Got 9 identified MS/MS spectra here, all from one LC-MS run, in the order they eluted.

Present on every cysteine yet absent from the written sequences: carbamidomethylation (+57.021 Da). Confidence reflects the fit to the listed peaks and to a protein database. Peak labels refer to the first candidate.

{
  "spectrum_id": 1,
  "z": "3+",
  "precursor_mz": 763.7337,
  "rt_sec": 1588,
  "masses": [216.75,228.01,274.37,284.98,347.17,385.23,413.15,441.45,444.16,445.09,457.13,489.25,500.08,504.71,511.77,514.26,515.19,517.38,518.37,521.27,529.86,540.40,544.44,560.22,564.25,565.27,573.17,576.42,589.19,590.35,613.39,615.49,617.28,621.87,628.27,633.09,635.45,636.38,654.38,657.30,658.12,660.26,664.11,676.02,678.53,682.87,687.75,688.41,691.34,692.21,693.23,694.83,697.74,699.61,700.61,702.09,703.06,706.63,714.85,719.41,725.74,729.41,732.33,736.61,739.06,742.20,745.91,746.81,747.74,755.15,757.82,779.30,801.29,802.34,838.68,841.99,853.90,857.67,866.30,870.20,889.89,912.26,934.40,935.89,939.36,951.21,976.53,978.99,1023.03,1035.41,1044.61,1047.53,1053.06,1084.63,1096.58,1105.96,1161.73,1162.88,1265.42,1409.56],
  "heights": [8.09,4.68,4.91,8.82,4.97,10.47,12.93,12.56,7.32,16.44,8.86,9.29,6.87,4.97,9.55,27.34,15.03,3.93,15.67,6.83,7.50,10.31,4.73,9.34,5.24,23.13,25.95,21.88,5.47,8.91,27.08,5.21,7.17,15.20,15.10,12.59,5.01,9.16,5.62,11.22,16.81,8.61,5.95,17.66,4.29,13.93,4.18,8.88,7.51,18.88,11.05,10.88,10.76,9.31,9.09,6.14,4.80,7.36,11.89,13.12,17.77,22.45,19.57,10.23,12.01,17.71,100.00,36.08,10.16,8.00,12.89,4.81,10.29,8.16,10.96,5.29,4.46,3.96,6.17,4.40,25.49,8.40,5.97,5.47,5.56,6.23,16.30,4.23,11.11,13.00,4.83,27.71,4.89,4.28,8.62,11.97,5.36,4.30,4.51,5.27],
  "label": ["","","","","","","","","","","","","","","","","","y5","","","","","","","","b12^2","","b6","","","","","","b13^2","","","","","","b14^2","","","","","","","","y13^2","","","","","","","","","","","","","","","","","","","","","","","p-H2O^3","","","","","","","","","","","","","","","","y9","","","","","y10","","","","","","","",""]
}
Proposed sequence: GGHRPAPPSGNTLASPM(+15.99)QGTIVK
Assignment confidence: 90%

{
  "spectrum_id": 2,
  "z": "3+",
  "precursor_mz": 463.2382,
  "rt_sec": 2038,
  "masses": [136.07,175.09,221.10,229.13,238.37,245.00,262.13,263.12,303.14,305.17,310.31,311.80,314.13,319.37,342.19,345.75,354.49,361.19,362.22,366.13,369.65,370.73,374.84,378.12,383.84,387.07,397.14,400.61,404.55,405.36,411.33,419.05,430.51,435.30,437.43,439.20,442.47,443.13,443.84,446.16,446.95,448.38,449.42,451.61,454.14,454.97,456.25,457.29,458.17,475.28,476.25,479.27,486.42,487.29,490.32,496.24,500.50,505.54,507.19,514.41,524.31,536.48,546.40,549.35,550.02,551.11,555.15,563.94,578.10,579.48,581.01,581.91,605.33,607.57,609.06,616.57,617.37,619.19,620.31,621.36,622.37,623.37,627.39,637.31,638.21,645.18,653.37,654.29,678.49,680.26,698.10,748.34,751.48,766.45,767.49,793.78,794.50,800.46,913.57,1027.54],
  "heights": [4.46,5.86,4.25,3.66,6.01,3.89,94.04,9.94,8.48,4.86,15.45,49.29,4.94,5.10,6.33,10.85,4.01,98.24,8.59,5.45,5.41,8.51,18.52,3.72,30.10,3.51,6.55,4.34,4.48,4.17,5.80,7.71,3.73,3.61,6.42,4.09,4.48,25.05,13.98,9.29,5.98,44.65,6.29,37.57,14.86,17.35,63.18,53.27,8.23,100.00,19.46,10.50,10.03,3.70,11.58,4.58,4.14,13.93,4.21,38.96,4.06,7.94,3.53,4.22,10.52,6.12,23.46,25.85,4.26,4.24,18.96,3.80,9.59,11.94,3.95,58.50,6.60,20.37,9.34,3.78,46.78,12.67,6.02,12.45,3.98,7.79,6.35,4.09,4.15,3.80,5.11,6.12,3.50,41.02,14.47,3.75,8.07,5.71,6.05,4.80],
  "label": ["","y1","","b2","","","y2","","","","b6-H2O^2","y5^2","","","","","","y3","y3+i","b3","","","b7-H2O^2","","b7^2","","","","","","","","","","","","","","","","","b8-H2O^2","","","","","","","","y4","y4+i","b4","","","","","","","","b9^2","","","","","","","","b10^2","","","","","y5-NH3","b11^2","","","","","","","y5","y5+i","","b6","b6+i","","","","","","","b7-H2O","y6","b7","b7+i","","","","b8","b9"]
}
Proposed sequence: LDHIGTEFNVSR
Assignment confidence: 99%

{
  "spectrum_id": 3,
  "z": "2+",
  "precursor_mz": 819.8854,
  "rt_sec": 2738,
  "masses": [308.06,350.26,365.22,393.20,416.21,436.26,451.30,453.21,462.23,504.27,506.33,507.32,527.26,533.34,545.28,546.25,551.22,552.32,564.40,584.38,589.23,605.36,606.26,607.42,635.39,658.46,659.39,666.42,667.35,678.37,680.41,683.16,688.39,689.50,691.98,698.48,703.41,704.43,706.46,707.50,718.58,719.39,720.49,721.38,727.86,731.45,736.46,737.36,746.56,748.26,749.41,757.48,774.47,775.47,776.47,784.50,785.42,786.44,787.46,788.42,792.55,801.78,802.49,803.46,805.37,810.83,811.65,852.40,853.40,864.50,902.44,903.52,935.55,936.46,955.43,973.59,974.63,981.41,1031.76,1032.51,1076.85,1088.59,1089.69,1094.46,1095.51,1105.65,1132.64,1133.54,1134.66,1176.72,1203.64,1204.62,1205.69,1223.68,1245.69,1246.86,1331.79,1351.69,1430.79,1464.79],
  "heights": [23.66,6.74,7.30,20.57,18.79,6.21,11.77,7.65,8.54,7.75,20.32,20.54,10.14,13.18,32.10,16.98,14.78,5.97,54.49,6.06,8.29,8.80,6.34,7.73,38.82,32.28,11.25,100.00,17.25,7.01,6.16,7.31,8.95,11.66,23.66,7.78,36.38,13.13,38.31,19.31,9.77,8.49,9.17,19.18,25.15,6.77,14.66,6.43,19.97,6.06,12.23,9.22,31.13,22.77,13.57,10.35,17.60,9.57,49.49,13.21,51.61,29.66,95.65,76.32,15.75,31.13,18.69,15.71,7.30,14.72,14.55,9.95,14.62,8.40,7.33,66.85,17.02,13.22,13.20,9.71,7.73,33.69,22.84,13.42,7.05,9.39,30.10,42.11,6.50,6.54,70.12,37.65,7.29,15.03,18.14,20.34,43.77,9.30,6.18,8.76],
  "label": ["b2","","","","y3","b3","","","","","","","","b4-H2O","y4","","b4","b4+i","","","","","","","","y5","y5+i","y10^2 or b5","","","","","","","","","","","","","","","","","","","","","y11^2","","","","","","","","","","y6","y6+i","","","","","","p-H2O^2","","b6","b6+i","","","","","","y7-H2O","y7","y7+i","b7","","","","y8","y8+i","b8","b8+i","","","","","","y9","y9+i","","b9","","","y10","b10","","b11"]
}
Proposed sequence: FCKDDWEIEQLR
Assignment confidence: 99%

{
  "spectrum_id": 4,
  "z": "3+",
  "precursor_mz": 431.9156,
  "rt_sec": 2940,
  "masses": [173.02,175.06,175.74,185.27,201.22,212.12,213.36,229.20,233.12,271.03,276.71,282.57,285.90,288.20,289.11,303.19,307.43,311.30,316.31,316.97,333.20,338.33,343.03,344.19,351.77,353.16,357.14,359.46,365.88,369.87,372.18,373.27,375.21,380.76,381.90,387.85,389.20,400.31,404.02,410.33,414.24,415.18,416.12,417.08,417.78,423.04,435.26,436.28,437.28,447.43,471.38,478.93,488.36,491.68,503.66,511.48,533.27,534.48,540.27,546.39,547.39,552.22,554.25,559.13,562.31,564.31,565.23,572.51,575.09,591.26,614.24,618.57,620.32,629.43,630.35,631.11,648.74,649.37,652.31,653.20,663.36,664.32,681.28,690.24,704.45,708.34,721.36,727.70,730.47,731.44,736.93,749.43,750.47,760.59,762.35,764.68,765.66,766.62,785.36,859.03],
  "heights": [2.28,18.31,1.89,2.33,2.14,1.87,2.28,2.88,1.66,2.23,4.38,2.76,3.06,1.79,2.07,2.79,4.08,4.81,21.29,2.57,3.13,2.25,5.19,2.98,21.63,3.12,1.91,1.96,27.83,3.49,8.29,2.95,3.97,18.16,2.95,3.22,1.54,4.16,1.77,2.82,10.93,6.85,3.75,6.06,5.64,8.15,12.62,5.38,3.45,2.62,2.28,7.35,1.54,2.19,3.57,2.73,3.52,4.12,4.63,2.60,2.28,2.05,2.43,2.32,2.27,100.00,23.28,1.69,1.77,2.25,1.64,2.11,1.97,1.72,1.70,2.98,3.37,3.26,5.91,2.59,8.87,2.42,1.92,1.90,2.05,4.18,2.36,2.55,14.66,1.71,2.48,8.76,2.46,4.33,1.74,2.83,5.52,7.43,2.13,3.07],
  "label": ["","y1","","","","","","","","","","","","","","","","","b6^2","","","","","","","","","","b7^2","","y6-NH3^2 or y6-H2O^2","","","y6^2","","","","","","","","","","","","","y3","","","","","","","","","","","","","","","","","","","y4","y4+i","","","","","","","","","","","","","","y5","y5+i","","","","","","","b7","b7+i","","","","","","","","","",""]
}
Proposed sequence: SIHVPPVEFLR
Assignment confidence: 99%

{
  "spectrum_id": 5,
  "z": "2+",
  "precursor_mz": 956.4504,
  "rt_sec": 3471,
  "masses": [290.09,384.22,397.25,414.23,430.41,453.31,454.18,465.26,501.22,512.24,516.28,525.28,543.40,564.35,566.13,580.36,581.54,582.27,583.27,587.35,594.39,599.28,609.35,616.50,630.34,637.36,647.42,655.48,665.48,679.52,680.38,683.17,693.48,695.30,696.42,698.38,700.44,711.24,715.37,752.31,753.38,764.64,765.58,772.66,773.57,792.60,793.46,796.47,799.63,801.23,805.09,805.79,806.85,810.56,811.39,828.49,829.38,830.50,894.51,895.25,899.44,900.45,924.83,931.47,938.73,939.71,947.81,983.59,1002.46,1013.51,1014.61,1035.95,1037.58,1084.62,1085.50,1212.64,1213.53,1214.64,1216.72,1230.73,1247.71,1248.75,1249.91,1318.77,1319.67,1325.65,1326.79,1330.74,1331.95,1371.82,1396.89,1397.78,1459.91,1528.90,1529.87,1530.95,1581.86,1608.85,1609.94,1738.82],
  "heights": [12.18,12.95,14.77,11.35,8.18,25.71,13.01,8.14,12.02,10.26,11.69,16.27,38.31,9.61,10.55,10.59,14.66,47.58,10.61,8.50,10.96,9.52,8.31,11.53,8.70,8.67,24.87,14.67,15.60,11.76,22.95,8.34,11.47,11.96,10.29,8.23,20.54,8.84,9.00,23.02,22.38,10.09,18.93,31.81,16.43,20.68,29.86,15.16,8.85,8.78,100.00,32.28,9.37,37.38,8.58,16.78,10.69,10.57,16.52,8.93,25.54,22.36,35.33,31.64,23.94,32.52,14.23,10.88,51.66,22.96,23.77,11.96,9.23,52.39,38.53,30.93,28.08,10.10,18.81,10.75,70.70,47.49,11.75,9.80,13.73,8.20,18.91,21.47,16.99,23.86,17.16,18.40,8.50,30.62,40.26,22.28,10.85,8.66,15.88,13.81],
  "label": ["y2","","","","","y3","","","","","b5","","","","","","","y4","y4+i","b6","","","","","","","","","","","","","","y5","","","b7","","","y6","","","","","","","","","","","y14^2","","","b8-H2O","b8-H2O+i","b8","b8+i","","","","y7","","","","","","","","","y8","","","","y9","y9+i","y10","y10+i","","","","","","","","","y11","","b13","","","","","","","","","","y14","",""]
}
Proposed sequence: FGVPDALQANM(+15.99)GIEYDR
Assignment confidence: 99%

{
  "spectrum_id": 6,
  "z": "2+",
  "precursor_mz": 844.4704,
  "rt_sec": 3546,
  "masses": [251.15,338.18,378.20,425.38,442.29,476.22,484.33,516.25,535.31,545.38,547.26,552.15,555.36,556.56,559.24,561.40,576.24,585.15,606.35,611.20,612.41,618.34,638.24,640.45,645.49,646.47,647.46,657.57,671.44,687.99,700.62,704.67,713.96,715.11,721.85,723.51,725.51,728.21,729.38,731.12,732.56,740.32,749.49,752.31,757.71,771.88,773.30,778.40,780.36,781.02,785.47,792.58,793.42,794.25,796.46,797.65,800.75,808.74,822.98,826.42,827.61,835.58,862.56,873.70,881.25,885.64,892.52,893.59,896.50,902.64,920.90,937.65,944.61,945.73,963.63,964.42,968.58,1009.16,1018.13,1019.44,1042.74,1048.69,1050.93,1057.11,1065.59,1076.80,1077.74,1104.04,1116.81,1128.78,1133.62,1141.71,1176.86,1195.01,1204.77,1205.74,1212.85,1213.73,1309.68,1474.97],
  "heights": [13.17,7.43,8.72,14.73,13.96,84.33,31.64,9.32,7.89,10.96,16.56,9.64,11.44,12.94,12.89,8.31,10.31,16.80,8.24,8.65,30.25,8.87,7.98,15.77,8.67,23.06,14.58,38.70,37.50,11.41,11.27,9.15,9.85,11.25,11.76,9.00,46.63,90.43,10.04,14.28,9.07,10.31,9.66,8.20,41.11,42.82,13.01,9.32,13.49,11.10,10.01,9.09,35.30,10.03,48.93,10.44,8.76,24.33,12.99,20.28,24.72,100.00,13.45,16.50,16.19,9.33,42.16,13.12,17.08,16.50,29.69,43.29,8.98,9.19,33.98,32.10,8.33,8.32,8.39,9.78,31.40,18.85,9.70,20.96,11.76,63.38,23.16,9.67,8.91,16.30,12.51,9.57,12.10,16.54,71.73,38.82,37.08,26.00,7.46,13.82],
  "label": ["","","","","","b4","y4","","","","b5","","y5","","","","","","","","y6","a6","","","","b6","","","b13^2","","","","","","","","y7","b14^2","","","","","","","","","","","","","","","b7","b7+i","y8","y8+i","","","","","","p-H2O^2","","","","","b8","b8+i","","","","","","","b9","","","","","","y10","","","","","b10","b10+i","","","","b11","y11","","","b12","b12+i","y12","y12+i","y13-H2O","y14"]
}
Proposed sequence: GRFDAVFVAIGAHLSK
Assignment confidence: 99%

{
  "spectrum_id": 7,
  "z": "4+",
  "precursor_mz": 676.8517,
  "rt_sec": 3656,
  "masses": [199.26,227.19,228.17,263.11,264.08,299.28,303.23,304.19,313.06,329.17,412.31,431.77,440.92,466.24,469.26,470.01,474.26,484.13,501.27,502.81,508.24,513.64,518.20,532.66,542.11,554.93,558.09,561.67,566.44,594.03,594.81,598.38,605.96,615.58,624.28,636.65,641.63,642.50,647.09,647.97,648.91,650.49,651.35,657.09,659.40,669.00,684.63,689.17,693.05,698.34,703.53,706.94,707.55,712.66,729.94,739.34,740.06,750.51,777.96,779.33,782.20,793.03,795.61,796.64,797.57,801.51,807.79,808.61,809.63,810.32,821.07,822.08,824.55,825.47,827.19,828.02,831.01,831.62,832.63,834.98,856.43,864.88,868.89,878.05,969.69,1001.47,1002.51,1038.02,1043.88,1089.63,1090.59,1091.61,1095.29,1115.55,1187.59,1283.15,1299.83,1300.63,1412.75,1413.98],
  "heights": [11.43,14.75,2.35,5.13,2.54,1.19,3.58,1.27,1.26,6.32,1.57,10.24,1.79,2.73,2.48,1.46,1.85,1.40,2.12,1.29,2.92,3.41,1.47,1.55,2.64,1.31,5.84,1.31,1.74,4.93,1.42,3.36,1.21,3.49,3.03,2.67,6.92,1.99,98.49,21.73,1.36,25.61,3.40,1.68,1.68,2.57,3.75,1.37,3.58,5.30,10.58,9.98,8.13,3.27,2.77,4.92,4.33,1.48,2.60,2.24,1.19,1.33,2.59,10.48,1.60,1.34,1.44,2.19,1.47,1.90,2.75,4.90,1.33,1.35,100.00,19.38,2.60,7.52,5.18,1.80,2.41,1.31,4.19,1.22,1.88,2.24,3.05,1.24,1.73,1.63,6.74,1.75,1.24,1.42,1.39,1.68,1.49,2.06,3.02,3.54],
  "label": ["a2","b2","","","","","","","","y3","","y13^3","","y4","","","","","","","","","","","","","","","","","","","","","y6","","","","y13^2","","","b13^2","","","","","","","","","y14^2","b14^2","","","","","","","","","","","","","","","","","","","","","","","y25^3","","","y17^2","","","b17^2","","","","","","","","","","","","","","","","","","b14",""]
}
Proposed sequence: LIGSFLHGSMANALPMALGAQASHPGR
Assignment confidence: 99%

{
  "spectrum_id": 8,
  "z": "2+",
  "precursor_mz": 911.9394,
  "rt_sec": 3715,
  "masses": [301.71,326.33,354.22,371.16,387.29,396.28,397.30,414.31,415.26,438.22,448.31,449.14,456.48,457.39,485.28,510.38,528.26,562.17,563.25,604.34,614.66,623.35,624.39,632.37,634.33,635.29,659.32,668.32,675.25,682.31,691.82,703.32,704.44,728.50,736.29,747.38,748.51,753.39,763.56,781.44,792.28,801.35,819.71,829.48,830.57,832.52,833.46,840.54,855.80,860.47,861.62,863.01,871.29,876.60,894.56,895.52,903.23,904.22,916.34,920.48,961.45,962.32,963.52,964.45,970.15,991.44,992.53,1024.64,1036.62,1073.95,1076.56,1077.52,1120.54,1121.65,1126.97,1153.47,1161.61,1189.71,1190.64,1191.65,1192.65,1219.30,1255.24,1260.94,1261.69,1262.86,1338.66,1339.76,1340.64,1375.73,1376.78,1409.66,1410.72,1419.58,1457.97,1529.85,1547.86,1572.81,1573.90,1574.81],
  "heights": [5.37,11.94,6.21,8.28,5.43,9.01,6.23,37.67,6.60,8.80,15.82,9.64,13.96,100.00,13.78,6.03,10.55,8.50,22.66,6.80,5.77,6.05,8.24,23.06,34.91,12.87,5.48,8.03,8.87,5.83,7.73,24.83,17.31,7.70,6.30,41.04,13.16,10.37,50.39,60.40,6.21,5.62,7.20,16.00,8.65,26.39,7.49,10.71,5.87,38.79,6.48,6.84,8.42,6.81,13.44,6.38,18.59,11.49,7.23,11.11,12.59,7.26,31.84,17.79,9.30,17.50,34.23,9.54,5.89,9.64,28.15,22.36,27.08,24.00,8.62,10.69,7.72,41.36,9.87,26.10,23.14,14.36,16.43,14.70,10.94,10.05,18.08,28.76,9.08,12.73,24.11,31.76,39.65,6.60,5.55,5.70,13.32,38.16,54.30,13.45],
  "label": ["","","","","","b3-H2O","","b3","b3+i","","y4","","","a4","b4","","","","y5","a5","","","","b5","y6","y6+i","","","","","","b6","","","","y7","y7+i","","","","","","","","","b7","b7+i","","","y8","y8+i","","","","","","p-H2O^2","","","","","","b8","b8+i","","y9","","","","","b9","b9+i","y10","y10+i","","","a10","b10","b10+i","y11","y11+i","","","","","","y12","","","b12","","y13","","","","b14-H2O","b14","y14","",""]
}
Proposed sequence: LHYAFAEMLLADGDEK
Assignment confidence: 99%

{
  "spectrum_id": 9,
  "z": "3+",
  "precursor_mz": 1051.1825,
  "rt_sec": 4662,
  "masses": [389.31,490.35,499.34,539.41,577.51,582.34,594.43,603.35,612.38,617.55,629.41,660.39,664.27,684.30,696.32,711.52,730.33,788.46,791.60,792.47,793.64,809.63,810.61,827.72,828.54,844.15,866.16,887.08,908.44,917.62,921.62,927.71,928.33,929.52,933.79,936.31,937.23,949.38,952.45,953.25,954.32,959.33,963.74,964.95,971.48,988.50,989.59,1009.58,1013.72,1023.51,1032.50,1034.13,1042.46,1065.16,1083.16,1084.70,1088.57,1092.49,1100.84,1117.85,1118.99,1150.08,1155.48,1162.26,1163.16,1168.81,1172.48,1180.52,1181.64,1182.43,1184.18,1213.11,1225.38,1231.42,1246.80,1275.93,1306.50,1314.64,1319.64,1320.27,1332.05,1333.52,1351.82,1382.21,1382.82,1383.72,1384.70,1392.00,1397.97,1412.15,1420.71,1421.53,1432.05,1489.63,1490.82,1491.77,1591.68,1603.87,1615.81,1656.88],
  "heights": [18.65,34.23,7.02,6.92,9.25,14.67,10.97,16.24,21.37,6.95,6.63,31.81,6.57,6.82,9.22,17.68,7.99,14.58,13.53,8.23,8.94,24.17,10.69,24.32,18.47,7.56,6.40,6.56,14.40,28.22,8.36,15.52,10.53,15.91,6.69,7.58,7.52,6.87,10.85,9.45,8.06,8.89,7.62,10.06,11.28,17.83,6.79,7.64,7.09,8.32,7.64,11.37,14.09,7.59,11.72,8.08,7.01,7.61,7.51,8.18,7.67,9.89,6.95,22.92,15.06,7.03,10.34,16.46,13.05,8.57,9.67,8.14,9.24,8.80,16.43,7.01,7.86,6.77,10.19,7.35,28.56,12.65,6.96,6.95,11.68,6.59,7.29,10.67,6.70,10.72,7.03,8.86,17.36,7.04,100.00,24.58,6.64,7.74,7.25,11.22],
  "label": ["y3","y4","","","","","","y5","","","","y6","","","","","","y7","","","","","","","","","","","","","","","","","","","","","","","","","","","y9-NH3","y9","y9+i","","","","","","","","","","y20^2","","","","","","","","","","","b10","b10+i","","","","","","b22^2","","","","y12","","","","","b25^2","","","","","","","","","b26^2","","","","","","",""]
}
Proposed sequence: AFQLHDTYGFPIDLTLEMAAEQGLTVDR
Assignment confidence: 99%

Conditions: The material is from Cutibacterium granulosum DSM 20700. Digestion of the proteins employed trypsin. Fragmentation: CID; instrument: Orbitrap Fusion Lumos. Fragment m/z values are accurate only to about 0.5.